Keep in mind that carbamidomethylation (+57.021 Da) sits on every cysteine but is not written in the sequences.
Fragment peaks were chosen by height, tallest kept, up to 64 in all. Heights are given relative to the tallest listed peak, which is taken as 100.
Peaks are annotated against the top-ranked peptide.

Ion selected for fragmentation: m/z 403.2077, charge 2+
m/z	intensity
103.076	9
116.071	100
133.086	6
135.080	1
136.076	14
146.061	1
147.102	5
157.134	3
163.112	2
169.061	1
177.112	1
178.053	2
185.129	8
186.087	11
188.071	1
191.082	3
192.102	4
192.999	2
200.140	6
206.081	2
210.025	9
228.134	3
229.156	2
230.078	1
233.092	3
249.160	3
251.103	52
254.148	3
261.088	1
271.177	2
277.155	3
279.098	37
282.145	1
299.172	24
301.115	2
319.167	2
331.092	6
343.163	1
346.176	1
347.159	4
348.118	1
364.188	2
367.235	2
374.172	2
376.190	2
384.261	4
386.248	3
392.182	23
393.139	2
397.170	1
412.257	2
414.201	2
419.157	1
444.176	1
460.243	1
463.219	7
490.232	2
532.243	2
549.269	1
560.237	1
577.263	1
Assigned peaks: 116.071 y1; 229.156 y2; 279.098 b2; 392.182 b3; 463.219 b4; 577.263 b5; 261.088 b2-H2O; 374.172 b3-H2O; 560.237 b5-NH3; 251.103 a2; 364.188 a3; 549.269 a5; 157.134 internal LA-CO; 185.129 internal LA; 186.087 internal AN; 200.140 internal NI-CO; 228.134 internal NI; 249.160 internal YL-CO; 277.155 internal YL; 299.172 internal LAN; 412.257 internal LANI; 136.076 Y immonium
Sequence: DYLANIP
How sure: 95%
Mods: none | Elemental formula: C37H56N8O12 | Share of listed intensity explained: 75% | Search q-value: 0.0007

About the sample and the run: The enzyme used for digestion was trypsin. Fragmentation by HCD; spectra measured on Q Exactive.